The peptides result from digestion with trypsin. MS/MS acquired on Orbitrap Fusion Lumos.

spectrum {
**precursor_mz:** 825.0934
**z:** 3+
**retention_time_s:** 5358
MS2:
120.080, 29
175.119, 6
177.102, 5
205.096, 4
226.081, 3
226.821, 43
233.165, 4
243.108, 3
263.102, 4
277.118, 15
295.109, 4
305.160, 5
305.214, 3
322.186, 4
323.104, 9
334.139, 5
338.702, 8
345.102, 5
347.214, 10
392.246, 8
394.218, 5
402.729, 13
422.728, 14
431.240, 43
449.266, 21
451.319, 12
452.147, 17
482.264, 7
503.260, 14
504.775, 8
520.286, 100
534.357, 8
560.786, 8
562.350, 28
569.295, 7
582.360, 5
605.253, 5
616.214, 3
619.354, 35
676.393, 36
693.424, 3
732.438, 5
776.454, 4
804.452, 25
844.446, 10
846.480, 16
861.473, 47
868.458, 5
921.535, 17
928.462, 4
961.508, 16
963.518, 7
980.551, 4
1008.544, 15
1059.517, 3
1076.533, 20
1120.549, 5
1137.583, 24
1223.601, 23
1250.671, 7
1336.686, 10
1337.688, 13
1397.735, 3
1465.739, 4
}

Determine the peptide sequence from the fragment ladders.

The precursor, m/z 825.0934 with charge state 3+, has neutral mass 2472.258 Da.

y ladder, read from the C-terminal end, beginning with water plus a proton (19.018):
y1 175.119: +156.101 = R
y2 322.186: +147.067 = F
y4 520.286: +198.100 = a gap, perhaps P + T
y5 619.354: +99.068 = V
y6 732.438: +113.084 = L/I
y7 846.480: +114.042 = N
y8 961.508: +115.028 = D
y9 1076.533: +115.025 = D
y10 1223.601: +147.068 = F
y11 1336.686: +113.085 = L/I
y12 1465.739: +129.053 = E
From the final y ion to the full peptide (MH+): 1007.53 = residues not identified by this step

b ladder from the N-terminus, baseline proton = 1.007:
b1 392.246: +391.239 = S with the terminal +304.21
b2 449.266: +57.020 = G
b3 562.350: +113.084 = L/I
b4 676.393: +114.043 = N
b5 804.452: +128.059 = Q
b6 861.473: +57.021 = G
b7 1008.544: +147.071 = F
b8 1137.583: +129.039 = E
b9 1250.671: +113.088 = L/I
b10 1397.735: +147.064 = F

The steps fix (tmtpro)-SGLNQGFELFDDNLV<gap 198.100>FR, where a mass stands for residues that they leave open. L is written for L/I.

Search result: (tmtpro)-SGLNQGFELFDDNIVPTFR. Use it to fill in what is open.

PT weighs 198.100, for the gap of 198.100.
The peptide's calculated mass is 2472.261 Da.

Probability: 0.99
Explained peaks: {"120.080": "imm(F)", "175.119": "y1", "177.102": "int. GF-CO", "205.096": "int. GF", "243.108": "int. NQ", "263.102": "int. FD", "277.118": "int. FE", "305.160": "y2-NH3", "305.214": "cleaved tag", "322.186": "y2", "334.139": "int. GFE", "345.102": "int. DDN", "392.246": "b1", "449.266": "b2", "503.260": "y4-NH3", "520.286": "y4", "534.357": "a3", "562.350": "b3", "619.354": "y5", "676.393": "b4", "732.438": "y6", "776.454": "a5", "804.452": "b5", "844.446": "b6-NH3", "846.480": "y7", "861.473": "b6", "961.508": "y8", "980.551": "a7", "1008.544": "b7", "1059.517": "y9-NH3", "1076.533": "y9", "1120.549": "b8-NH3", "1137.583": "b8", "1223.601": "y10", "1250.671": "b9", "1336.686": "y11", "1337.688": "y11 M+1", "1397.735": "b10", "1465.739": "y12"}